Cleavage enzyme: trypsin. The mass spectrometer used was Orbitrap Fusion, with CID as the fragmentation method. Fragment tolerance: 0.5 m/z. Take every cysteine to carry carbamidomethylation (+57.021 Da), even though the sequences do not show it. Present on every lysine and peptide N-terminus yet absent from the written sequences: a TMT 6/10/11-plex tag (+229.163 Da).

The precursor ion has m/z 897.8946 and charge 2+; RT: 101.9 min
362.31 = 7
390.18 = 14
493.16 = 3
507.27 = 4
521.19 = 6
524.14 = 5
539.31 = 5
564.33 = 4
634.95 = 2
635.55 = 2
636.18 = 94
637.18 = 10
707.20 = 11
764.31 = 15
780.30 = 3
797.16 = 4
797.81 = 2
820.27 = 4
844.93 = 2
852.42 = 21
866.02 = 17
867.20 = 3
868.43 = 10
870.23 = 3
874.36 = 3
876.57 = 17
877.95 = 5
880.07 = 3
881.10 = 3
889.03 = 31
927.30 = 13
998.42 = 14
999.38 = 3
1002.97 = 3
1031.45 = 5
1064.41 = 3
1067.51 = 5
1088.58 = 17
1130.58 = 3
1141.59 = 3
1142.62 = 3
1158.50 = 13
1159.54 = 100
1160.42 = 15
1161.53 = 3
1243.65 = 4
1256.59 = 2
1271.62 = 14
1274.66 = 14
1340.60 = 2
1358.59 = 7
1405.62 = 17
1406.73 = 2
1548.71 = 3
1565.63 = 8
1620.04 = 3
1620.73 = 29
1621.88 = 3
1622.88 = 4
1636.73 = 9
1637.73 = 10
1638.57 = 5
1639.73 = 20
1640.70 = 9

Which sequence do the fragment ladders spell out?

Precursor m/z 897.8946, charge 2+, neutral mass 1793.775 Da.

With water plus a proton (19.018) as the starting point, the y ladder from the C-terminus reads:
y ion 524.14: +505.12 = an unresolved gap
y ion 868.43: +344.29 = an unresolved gap
y ion 1031.45: +163.02 = Y
y ion 1088.58: +57.13 = G
y ion 1159.54: +70.96 = A
y ion 1274.66: +115.12 = D
y ion 1405.62: +130.96 = M
What remains between the final y ion and the whole peptide (MH+)? 389.16 = C(+57.02) with the terminal +229.16

Series: b; read from: N-terminus; start: a proton (1.007):
b1 390.18: +389.17 = C(+57.02) with the terminal +229.16
b2 521.19: +131.01 = M
b3 636.18: +114.99 = D
b4 707.20: +71.02 = A
b5 764.31: +57.11 = G
b6 927.30: +162.99 = Y
b7 998.42: +71.12 = A
b8 1158.50: +160.08 = C(+57.02)
b9 1271.62: +113.12 = L/I
b10 1358.59: +86.97 = S
b12 1620.73: +262.14 = maybe D + F, or D + M(+15.99), or M + M, or V + Y; order not shown
Final b -> MH+ less water: 156.04 = R

Combined: CMDAGYACLS[262.14 Da]R. These steps give only the mass of each gap. Leu and Ile weigh the same, so both are written L.

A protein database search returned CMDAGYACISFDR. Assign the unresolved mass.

FD weighs 262.095, for the gap of 262.14.
The whole peptide comes to 1793.774 Da, against 1793.775 measured.

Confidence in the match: 99%
Explained peaks:
1159.54,y10
636.18,b3
889.03,parent-H2O 2+
1620.73,b12
1088.58,y9
1405.62,y12
1160.42,y10 isotope
764.31,b5
390.18,b1
998.42,b7
1271.62,b9
1274.66,y11
927.30,b6
1158.50,b8
707.20,b4
868.43,y7
637.18,b3 isotope
362.31,a1
1358.59,b10
521.19,b2
524.14,y4
1031.45,y8
1243.65,a9
999.38,b7 isotope
1621.88,b12 isotope
1141.59,y10-H2O
780.30,y6-NH3
1406.73,y12 isotope
1256.59,y11-H2O
1340.60,b10-H2O